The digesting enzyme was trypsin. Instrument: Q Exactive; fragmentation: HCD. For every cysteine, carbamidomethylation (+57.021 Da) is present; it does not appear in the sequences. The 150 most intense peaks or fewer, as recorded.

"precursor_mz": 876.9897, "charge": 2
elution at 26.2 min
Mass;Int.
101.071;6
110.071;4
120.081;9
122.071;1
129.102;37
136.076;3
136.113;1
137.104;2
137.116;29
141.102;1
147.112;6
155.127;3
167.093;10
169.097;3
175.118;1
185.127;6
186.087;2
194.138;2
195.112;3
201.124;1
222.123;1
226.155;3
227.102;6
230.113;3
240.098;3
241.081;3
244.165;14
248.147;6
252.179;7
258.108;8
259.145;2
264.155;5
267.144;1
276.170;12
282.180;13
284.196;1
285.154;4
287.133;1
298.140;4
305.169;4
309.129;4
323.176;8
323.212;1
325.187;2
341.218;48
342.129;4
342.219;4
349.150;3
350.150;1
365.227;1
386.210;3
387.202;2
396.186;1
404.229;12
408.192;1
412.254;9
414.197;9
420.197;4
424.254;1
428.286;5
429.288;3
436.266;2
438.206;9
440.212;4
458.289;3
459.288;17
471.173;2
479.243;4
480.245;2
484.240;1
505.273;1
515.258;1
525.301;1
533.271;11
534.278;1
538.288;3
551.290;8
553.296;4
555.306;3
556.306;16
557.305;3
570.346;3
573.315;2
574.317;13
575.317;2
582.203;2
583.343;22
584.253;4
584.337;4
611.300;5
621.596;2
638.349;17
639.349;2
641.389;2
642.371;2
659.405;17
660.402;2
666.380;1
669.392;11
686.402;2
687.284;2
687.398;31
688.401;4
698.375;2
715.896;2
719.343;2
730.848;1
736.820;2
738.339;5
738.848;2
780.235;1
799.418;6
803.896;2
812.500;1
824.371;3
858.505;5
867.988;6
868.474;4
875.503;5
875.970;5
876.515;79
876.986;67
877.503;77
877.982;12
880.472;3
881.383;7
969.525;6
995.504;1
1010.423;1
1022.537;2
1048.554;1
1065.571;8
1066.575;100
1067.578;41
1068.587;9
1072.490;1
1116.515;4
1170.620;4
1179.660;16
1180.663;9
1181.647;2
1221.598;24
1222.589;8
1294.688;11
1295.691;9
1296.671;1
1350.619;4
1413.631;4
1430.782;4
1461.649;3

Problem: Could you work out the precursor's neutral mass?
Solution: 1751.965 Da, found by subtracting 1.00728 from the m/z and multiplying the difference by 2.

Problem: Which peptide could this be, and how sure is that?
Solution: K[Label:13C(6)15N(2)]GEK[Label:13C(6)15N(2)]DIPGLTDTTVPR[Label:13C(6)15N(4)] 0.99

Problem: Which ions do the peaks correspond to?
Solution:
mz,ion
185.127,y1
194.138,b2
282.180,y2
305.169,b3-H2O
323.176,b3
365.227,int(K[Label:13C(6)15N(2)]DI)
438.206,int(GEK[Label:13C(6)15N(2)]D)
459.288,b4
484.240,int(PGLTD)
556.306,b5-H2O
557.305,b5-H2O iso1
574.317,b5
575.317,b5 iso1
583.343,y5
659.405,a6
660.402,a6 iso1
669.392,b6-H2O
687.398,b6
688.401,b6 iso1
698.375,y6
715.896,y13++
799.418,y7
867.988,precursor-H2O++
868.474,precursor-NH3++
876.986,precursor++
969.525,y9
1066.575,y10
1067.578,y10 iso1
1068.587,y10 iso2
1179.660,y11
1180.663,y11 iso1
1294.688,y12
1295.691,y12 iso1
1430.782,y13

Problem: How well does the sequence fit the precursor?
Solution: Calculation gives m/z 876.9887, hence an error of +1.2 ppm.